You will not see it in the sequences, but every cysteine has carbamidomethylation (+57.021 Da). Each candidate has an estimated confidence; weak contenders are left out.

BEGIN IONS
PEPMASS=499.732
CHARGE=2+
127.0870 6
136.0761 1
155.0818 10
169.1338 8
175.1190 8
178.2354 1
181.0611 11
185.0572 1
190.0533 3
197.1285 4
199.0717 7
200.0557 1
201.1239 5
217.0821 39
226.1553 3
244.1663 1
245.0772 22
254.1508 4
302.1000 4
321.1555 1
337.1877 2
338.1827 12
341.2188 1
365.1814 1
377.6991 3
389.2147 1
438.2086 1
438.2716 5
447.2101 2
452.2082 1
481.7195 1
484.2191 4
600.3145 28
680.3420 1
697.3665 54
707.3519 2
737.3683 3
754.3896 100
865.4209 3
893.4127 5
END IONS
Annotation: y1 (175.1190); y2 (338.1827); y4 (600.3145); y5 (697.3665); y6 (754.3896); y6++ (377.6991); b2 (245.0772); b3 (302.1000); y2-NH3 (321.1555); y3-NH3 (484.2191); y5-NH3 (680.3420); y6-NH3 (737.3683); y7-H2O (865.4209); a2 (217.0821); internal GP-CO (127.0870); internal GP (155.0818); internal PV-CO (169.1338); internal PV (197.1285); internal GPV (254.1508); Imm-Y (136.0761)
Sequence: DEGPVYYR, very high, 99%
Elemental formula: C45H63N11O15
Backbone bonds with an ion: 5 of 7
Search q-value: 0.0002

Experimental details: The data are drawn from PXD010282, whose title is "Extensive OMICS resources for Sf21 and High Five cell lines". The study covers Spodoptera frugiperda and Trichoplusia ni. Sample details: strain: High Five; material: cells; extract: tryptic peptides, high pH reversed-phase prefractionated; method: MaxQuant Andromeda peak list, HCD FTMS. The enzyme used for digestion was trypsin. Multiply charged fragments may be listed at their singly charged m/z, since the data were charge-deconvoluted.